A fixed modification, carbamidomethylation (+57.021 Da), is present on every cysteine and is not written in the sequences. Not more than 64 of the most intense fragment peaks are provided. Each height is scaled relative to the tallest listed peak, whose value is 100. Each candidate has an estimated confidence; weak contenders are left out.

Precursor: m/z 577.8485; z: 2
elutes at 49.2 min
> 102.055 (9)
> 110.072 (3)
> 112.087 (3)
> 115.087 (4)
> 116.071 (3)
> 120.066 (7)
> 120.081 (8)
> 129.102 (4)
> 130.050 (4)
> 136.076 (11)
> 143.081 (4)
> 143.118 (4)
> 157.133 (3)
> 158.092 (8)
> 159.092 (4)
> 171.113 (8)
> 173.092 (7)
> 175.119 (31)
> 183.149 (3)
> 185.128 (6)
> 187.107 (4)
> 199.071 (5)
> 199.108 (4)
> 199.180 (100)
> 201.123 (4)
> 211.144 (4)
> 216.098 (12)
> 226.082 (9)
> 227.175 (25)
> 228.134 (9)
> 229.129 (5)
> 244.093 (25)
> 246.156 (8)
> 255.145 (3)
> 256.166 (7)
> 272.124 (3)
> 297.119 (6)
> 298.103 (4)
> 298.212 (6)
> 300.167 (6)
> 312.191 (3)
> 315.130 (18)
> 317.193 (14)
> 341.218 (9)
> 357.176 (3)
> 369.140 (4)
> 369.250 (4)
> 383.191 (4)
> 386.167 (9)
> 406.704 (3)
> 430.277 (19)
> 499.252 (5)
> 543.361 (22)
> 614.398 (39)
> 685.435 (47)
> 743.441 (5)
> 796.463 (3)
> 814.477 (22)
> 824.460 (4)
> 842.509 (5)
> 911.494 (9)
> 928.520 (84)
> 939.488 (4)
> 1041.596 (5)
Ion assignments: immonium E = 102.055 | immonium R-NH3 = 112.087 | internal AA-CO = 115.087 | internal AA = 143.081 | internal AL-CO = 157.133 | y1-NH3 = 158.092 | y1 = 175.119 | internal AL = 185.128 | a2 = 199.180 | internal NE-CO = 216.098 | internal NE-H2O = 226.082 | b2 = 227.175 | internal IN = 228.134 | y2-NH3 = 229.129 | internal NE = 244.093 | y2 = 246.156 | internal AAL = 256.166 | internal EAA = 272.124 | internal NEA-H2O = 297.119 | internal ALL = 298.212 | y3-NH3 = 300.167 | internal NEA = 315.130 | y3 = 317.193 | b3 = 341.218 | internal INE = 357.176 | internal AALL = 369.250 | internal NEAA = 386.167 | y4 = 430.277 | y5 = 543.361 | y6 = 614.398 | y7 = 685.435 | y8-H2O = 796.463 | y8 = 814.477 | y9-NH3 = 911.494 | y9 = 928.520 | y10 = 1041.596
Top candidate: LINEAALLAAR (confidence 0.50); else LLNEAAILAAR (confidence 0.50)
Leucine and isoleucine cannot be told apart here.
Observed mass: 1153.682 Da

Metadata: The sample was taken from Synechococcus elongatus PCC 7942 = FACHB-805. The digestion used trypsin. The instrument in this experiment was Q Exactive.